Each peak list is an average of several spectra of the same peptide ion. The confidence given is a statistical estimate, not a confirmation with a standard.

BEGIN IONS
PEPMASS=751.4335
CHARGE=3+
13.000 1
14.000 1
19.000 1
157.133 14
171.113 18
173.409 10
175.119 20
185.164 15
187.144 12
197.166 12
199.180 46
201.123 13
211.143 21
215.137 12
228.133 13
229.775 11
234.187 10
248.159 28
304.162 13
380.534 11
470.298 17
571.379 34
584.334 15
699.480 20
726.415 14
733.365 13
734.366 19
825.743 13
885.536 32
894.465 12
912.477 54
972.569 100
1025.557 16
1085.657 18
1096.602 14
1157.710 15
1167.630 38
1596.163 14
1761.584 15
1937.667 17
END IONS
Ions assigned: 187.144 -> int IT-CO; 201.123 -> int IS; 211.143 -> int PL; 215.137 -> int IT; 248.159 -> y2; 470.298 -> b4; 571.379 -> y5; 584.334 -> b5; 699.480 -> y6; 726.415 -> b7; 885.536 -> y8; 894.465 -> b9-H2O; 912.477 -> b9; 972.569 -> y9; 1025.557 -> b10; 1085.657 -> y10; 1096.602 -> b11; 1167.630 -> b12
Hits:
  KLLDNAAADLAAISGQ[+0.9840]KPLITK - almost certain, 99%
PTMs: deamidation on Q16; Molecular formula: C100H174N26O32; Intensity explained: 61%; Source protein: Large ribosomal subunit protein uL5 (rplE, P62399); Order taken from the database: K1-D4, A8-D9, G15-Q16, P18-I20, T21-K22

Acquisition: The analysed material came from Escherichia coli. The method of fragmentation was HCD.